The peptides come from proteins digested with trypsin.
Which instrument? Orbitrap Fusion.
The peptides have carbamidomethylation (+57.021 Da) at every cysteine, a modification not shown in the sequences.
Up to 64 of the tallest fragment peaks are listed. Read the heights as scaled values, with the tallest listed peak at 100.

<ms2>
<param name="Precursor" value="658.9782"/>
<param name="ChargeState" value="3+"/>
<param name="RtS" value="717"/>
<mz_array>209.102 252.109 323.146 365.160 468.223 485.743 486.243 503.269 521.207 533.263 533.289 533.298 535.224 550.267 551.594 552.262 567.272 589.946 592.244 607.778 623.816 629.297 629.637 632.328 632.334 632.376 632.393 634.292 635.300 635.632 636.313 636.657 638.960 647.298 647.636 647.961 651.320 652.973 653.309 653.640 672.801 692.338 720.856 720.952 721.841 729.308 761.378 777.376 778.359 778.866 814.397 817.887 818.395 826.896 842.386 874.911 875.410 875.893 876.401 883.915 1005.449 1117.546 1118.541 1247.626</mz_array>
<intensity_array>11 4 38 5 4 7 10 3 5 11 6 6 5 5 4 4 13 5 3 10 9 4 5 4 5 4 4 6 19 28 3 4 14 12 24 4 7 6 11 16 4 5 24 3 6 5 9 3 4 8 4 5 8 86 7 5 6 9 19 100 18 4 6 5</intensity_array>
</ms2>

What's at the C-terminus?
R, arginine.

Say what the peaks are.
883.915 y15++ | 826.896 y14++ | 323.146 b3 | 635.632 y16+++ iso1 | 720.856 y12++ | 635.300 y16+++ | 876.401 y7 | 1005.449 y8 | 653.640 prec-NH3+++ iso1 | 567.272 y9++ | 653.309 prec-NH3+++ | 209.102 b2 | 533.263 y4 | 607.778 b11++ | 623.816 y10++ | 761.378 y6 | 818.395 y14-H2O++ iso1 | 485.743 b9++ | 842.386 b8 | 652.973 prec-H2O+++ | 721.841 b13++ | 875.410 y15-NH3++ | 874.911 y15-H2O++ | 632.334 y5 | 817.887 y14-H2O++ | 550.267 b10++ | 692.338 y11++ | 729.308 b7 | 365.160 b7++ | 535.224 b5 | 252.109 int HN | 551.594 y14+++ | 778.359 y13++ | 814.397 a8 | 592.244 b6

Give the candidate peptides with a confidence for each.
AHNPN[Deamidated]GHLKEDEVTQER
Probability: 99%